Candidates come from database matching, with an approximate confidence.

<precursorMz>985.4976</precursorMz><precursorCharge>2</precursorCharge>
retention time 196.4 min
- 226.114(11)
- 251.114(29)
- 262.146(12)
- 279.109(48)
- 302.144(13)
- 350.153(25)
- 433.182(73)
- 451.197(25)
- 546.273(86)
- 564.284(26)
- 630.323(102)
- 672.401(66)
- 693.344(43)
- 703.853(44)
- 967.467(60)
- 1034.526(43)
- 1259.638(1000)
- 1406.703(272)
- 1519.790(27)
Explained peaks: 262.146 y2, 672.401 y6, 1034.526 y9, 1259.638 y11, 630.323 y11 2+, 1406.703 y12, 703.853 y12 2+, 1519.790 y13, 350.153 b3, 451.197 b4, 564.284 b5, 433.182 b4-H2O, 546.273 b5-H2O, 693.344 b6-H2O
Suggested sequence: MFATLFPQC[+57.0215]TTPTLVSR
Estimated confidence: 0.90
PTMs: carbamidomethylation on C9; Molecular formula: C88H140N22O25S2; Theoretical neutral mass: 1968.9801 Da; Mass error: +0.3 ppm; Share of listed intensity explained: 92%; Bond coverage: 7 of 16; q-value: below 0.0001; From protein: Glutathione synthetase (gshB, Q88D35); Location: 127-143; Species: Pseudomonas putida

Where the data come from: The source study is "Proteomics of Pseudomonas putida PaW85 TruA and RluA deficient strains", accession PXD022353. The sample analysed here came from Pseudomonas putida KT2440. Conditions of this sample: strain: PaW85 (KT2440 isogenic); material: whole cells; genotype: rluA deletion; medium: M9 glucose + casamino acids; time: mid-log phase. The protease here was trypsin. What were the spectra measured on? LTQ Orbitrap XL.